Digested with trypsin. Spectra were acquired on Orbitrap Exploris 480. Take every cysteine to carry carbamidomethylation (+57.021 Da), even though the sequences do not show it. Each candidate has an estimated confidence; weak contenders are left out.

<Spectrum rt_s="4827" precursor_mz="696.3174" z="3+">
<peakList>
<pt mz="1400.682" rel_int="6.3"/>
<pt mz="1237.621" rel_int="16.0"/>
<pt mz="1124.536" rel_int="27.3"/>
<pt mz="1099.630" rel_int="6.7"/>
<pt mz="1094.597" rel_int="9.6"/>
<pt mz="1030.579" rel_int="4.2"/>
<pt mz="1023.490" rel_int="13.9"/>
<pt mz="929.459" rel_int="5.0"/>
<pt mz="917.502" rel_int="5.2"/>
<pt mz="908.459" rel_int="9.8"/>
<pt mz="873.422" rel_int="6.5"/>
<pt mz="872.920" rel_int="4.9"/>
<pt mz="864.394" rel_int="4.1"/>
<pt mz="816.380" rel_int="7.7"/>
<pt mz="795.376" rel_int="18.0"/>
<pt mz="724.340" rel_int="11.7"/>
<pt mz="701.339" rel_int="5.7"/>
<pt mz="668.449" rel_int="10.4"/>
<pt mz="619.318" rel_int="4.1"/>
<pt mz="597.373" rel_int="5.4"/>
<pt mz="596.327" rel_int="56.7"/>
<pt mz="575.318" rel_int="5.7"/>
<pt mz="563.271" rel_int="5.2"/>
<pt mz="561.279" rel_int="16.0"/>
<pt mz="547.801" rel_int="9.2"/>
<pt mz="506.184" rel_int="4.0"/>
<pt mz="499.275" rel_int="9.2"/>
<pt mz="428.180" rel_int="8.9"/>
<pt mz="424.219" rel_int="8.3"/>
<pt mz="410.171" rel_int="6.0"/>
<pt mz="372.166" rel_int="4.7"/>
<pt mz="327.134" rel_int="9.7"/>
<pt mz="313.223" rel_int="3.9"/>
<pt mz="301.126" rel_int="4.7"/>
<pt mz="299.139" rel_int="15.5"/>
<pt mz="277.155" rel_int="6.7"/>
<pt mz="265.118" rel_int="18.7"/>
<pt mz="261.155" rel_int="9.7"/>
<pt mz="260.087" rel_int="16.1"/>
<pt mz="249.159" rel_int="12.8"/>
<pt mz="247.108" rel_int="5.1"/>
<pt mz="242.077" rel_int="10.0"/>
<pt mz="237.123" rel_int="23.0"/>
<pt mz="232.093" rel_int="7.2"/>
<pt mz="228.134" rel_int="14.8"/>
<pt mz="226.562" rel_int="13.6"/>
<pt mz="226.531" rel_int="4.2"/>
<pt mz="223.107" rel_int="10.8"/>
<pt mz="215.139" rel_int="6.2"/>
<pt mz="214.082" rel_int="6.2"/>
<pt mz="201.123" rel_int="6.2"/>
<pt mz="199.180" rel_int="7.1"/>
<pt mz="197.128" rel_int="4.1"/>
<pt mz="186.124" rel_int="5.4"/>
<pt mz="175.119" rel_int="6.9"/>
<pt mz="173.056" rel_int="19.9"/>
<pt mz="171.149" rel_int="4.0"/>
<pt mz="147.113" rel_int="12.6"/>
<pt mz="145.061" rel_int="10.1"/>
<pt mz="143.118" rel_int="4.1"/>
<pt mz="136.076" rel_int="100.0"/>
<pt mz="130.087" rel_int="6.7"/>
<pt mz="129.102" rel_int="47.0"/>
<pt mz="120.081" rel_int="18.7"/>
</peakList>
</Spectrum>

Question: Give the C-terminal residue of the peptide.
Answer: Lysine (K).

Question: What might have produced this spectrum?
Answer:
  DGSYTYYLTDIAYHYNK [secure, 99%]

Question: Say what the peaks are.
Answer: {"129.102": "y1-H2O", "130.087": "y1-NH3", "136.076": "imm. Y", "145.061": "a2", "147.113": "y1", "173.056": "b2", "197.128": "int LT-H2O", "215.139": "int LT", "232.093": "a3", "237.123": "int YT-CO", "242.077": "b3-H2O", "247.108": "int YT-H2O", "249.159": "int YL-CO", "260.087": "b3", "261.155": "y2", "265.118": "int YT", "277.155": "int YL", "299.139": "int YY-CO", "327.134": "int YY", "372.166": "int AYH", "410.171": "int YTY-H2O", "424.219": "y3", "428.180": "int YTY", "506.184": "b5-H2O", "561.279": "y4", "619.318": "y10(2+)", "724.340": "y5", "795.376": "y6", "908.459": "y7", "1023.490": "y8", "1124.536": "y9", "1237.621": "y10", "1400.682": "y11"}

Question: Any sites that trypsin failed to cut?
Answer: The peptide contains none.

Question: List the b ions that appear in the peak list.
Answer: b2 and b3.

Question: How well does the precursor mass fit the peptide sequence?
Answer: The error is -0.8 ppm, given a calculated m/z of 696.3179.

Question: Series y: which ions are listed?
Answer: y1, y2, y3, y4, y5, y6, y7, y8, y9, y10 and y11.